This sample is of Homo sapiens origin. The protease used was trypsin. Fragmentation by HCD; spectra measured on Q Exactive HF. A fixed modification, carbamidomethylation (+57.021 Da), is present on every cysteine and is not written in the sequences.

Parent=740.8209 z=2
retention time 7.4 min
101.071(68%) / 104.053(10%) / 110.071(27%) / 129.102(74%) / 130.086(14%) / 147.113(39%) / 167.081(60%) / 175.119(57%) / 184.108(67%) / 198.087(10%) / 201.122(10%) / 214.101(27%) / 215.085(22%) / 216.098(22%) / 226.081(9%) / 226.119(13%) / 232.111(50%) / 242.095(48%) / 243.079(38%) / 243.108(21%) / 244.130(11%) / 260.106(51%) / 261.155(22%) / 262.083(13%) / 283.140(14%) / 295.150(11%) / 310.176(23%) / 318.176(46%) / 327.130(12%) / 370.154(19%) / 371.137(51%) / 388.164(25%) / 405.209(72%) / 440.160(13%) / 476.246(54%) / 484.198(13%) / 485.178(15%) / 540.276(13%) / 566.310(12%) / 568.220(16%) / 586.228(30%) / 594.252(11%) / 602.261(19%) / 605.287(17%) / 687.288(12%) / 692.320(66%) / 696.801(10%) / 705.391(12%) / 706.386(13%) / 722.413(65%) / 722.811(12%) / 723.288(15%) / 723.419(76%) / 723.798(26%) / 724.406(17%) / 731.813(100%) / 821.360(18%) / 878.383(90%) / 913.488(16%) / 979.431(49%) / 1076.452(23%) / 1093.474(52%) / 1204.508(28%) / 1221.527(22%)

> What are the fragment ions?
147.113 [y1 +K] | 261.155 [y2 +N] | 318.176 [y3 +G] | 405.209 [y4 +S] | 476.246 [y5 +A] | 605.287 [y6 +E] | 692.320 [y7 +S] | 821.360 [y8 +E] | 878.383 [y9 +G] | 979.431 [y10 +T] | 1093.474 [y11 +N] | 1221.527 [y12 +Q] | 260.106 [b2 +QM] | 388.164 [b3 +Q] | 129.102 [y1-H2O] | 130.086 [y1-NH3] | 244.130 [y2-NH3] | 1204.508 [y12-NH3] | 602.261 [y12-H2O²⁺] | 242.095 [b2-H2O] | 243.079 [b2-NH3] | 370.154 [b3-H2O] | 371.137 [b3-NH3] | 484.198 [b4-H2O] | 485.178 [b4-NH3] | 586.228 [b5-NH3] | 101.071 [a1] | 232.111 [a2] | 731.813 [prec-H2O²⁺] | 198.087 [NT-H2O internal] | 216.098 [NT internal] | 243.108 [QN internal] | 104.053 [immonium M]

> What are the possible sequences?
QMQNTGESEASGNK
Match probability: 99%

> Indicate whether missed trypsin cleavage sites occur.
No.

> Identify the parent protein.
Interferon-induced protein with tetratricopeptide repeats 3 (IFIT3, O14879), residues 291 to 304.

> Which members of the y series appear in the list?
y1, y2, y3, y4, y5, y6, y7, y8, y9, y10, y11 and y12.

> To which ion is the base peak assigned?
m/z 731.813 is assigned as prec-H2O²⁺, that is, the whole peptide after loss of water.